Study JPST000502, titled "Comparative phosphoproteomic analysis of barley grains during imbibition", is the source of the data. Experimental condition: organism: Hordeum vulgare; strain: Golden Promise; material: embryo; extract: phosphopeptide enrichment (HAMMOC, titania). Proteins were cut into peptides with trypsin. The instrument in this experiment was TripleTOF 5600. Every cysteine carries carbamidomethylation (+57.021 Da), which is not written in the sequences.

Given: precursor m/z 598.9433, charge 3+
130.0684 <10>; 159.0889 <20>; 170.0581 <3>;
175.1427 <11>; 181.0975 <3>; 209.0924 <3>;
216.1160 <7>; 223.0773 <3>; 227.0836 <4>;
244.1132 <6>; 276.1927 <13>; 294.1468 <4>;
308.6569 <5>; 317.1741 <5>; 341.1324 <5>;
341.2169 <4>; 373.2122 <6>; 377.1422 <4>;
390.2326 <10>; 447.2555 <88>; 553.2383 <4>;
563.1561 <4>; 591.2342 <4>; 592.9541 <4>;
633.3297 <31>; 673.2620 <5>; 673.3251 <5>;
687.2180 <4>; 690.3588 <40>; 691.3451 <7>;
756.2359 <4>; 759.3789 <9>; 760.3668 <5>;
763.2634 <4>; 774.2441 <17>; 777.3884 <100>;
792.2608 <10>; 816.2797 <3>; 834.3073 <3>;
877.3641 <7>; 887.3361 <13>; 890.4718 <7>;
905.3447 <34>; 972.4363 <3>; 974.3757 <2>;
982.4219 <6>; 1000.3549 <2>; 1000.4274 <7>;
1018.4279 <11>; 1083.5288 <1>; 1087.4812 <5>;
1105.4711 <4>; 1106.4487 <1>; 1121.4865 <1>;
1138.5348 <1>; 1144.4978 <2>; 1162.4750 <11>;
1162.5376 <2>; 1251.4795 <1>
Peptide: VVFTADGTVM[Oxidation]AACDHGK
Estimated confidence: likely
Also possible: none
Measured neutral mass: 1793.808 Da
Ions assigned: {"447.2555": "b4", "553.2383": "y10^2", "633.3297": "b6", "690.3588": "b7", "887.3361": "y8-H2O", "890.4718": "b9", "905.3447": "y8", "1087.4812": "y10-H2O", "1105.4711": "y10", "1144.4978": "y11-H2O", "1162.4750": "y11"}